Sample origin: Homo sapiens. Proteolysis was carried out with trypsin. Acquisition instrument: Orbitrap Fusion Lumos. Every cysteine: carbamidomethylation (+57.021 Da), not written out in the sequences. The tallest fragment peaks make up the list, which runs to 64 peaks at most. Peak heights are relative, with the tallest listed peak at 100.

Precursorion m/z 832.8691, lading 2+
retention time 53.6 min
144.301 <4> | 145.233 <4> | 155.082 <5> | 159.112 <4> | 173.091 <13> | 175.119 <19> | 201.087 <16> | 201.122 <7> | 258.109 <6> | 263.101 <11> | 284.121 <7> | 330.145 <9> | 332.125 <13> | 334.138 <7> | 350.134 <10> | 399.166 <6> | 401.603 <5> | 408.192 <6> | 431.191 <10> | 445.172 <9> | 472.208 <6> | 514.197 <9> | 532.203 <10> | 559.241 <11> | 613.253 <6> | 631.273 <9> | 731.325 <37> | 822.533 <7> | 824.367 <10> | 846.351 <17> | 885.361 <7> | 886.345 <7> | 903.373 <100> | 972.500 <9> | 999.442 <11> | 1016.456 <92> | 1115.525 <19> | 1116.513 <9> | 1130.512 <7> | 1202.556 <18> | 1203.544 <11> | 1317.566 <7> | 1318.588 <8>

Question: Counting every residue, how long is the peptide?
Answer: It has 15 residues.

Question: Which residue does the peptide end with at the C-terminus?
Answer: Arginine, R.

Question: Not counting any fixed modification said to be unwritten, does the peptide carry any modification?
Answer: No modifications to list.

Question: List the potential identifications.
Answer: EAFDSVLGDTASCHR
Posterior probability: 99%
Alternative assignments: none

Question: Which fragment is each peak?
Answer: 173.091 (a2); 175.119 (y1); 201.087 (b2); 263.101 (int. FD); 330.145 (b3-H2O); 332.125 (int. FDS-H2O); 334.138 (int. AFD); 350.134 (int. FDS); 445.172 (b4-H2O); 472.208 (y3); 532.203 (b5-H2O); 559.241 (y4); 613.253 (y5-NH3); 631.273 (b6-H2O); 731.325 (y6); 846.351 (y7); 885.361 (y8-H2O); 886.345 (y8-NH3); 903.373 (y8); 1016.456 (y9); 1115.525 (y10); 1202.556 (y11)

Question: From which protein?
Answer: Transmembrane protein 59 (TMEM59, Q9BXS4), residues 36 to 50.

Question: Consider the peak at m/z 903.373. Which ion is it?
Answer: The ion observed at m/z 903.373 is y8. It represents the last 8 residues (GDTASCHR), charge 1+.

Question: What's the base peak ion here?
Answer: The signal at m/z 903.373 is annotated y8: the last 8 residues (GDTASCHR), charge 1+.

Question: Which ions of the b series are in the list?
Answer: b2.